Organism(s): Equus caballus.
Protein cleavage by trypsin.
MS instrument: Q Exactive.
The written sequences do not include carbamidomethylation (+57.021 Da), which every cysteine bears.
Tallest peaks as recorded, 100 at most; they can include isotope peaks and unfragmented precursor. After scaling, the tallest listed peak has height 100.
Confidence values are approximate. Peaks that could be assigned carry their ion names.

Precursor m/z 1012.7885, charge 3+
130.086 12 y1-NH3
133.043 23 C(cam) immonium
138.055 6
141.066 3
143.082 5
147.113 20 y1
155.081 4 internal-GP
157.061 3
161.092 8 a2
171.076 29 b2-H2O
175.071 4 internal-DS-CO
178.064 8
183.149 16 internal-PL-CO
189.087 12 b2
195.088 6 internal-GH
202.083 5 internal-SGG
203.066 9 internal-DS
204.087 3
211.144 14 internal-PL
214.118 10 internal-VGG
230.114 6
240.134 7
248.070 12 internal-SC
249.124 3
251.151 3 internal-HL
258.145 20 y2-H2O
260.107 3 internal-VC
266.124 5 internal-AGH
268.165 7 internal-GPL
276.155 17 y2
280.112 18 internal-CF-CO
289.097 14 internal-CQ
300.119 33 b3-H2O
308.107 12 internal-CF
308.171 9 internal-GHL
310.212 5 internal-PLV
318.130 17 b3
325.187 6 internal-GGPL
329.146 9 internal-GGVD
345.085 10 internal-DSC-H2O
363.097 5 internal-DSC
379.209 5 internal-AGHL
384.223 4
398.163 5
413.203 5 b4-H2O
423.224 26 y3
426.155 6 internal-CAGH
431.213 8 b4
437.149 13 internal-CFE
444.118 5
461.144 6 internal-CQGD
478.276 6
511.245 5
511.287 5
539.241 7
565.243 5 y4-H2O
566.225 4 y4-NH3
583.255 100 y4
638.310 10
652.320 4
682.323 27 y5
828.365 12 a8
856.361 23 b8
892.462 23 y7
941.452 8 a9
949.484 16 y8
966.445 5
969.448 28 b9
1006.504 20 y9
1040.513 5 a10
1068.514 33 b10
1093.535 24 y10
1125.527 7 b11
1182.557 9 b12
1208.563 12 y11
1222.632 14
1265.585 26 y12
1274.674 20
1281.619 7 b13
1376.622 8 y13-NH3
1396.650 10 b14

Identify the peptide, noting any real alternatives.
  STELCAGHLVGGVDSCQGDSGGPLVCFEK [firm, 99%]